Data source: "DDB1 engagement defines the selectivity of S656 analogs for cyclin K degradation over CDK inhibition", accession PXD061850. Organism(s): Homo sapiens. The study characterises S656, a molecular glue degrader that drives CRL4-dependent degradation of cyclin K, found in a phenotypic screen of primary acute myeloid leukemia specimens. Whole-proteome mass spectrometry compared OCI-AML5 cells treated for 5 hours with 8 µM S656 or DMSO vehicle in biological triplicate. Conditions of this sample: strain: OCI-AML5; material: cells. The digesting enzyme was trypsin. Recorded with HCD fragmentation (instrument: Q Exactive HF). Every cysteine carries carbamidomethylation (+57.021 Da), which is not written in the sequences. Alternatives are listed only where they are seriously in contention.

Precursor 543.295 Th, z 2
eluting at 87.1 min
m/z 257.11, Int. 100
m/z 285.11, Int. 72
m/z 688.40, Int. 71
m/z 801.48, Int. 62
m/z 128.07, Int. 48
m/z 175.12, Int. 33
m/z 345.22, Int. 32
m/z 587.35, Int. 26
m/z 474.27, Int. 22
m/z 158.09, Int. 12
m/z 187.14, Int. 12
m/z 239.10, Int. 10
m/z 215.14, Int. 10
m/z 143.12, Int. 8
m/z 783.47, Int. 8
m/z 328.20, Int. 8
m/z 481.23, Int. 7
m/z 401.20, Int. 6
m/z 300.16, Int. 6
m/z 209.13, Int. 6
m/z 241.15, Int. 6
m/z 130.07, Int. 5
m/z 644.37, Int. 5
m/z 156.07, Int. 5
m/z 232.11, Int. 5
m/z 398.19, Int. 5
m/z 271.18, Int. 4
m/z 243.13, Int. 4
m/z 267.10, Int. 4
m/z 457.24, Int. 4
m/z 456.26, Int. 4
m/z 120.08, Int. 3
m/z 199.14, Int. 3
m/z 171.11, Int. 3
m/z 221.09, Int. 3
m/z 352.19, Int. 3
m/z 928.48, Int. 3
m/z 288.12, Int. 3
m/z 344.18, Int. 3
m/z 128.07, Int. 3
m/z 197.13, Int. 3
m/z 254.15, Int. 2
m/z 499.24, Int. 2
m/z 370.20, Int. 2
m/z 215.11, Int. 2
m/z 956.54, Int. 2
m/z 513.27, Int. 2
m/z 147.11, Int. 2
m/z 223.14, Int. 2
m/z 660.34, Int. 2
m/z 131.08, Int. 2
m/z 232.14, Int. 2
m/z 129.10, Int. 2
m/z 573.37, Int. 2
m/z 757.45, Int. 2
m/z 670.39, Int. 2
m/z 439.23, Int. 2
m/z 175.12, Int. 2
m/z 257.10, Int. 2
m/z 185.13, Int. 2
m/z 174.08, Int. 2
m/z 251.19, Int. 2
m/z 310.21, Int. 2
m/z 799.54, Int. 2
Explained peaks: 175.12 [y1 +R] | 345.22 [y3 +GI] | 474.27 [y4 +E] | 587.35 [y5 +L] | 688.40 [y6 +T] | 801.48 [y7 +L] | 156.07 [b1 +[Delta:H(2)C(2)]-E] | 285.11 [b2 +E] | 398.19 [b3 +L] | 499.24 [b4 +T] | 158.09 [y1-17] | 271.18 [y2-17] | 328.20 [y3-17] | 456.26 [y4-18] | 457.24 [y4-17] | 670.39 [y6-18] | 783.47 [y7-18] | 267.10 [b2-18] | 481.23 [b4-18] | 128.07 [a1] | 257.11 [a2] | 370.20 [a3] | 143.12 [internal-GI-28] | 171.11 [internal-GI] | 187.14 [internal-LT-28] | 197.13 [internal-LT-18] | 215.14 [internal-LT] | 243.13 [internal-EL] | 300.16 [internal-LEG] | 344.18 [internal-ELT] | 401.20 [internal-TLEG]
Peptide call: [Delta:H(2)C(2)]-EELTLEGIR, probability 0.85
Monoisotopic mass: 1084.5764 Da; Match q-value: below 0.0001; Taxon: Homo sapiens; Neutral mass: 1084.575 Da; Order taken from the database: G7-I8